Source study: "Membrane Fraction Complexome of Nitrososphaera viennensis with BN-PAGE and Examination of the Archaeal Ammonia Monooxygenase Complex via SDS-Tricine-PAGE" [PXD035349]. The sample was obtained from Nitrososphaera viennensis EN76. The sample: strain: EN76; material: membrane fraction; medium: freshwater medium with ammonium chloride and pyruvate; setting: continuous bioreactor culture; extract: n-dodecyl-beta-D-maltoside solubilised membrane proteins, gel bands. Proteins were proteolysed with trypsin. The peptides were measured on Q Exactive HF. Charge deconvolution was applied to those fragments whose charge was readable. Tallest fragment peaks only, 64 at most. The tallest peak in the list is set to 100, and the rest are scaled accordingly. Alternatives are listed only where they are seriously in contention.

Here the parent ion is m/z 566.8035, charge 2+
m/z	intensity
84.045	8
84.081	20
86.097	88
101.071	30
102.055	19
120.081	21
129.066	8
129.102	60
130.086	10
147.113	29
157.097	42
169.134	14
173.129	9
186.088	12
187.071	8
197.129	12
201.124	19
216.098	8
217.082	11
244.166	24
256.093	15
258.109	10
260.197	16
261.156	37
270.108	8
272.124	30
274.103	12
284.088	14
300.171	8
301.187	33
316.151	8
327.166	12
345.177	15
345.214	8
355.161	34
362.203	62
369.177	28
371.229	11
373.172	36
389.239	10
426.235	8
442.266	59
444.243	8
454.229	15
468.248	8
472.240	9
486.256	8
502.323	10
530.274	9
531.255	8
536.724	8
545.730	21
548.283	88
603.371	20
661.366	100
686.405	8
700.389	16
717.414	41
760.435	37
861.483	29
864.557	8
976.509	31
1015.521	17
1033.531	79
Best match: VGDTVIWTNK (0.99)
Chemical formula: C51H81N13O16 | Calculated monoisotopic mass: 1131.5924 Da | Intensity explained: 65% | Bonds covered: 9 of 9 | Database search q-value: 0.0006 | Protein match: Putative Copper binding protein, plastocyanin/azurin family (NVIE_014370, A0A060HJH3) | Residues: 56-65 | Order not shown by the fragments: none
Explained peaks: 661.366 = y5; 86.097 = Imm-L/I; 548.283 = y4; 1033.531 = y9; 362.203 = y3; 129.102 = a2; 157.097 = b2; 760.435 = y6; 261.156 = y2; 373.172 = b4; 355.161 = b4-H2O; 976.509 = y8; 272.124 = b3; 147.113 = y1; 861.483 = y7; 84.081 = Imm-K-NH3; 201.124 = int TV; 1015.521 = y9-H2O; 256.093 = int GDT-H2O; 454.229 = b5-H2O; 345.177 = y3-NH3; 274.103 = int GDT; 217.082 = int DT; 130.086 = y1-NH3; 173.129 = int TV-CO; 472.240 = b5; 530.274 = y4-H2O; 300.171 = int IW; 531.255 = y4-NH3; 216.098 = int TN; 316.151 = int DTV; 444.243 = a5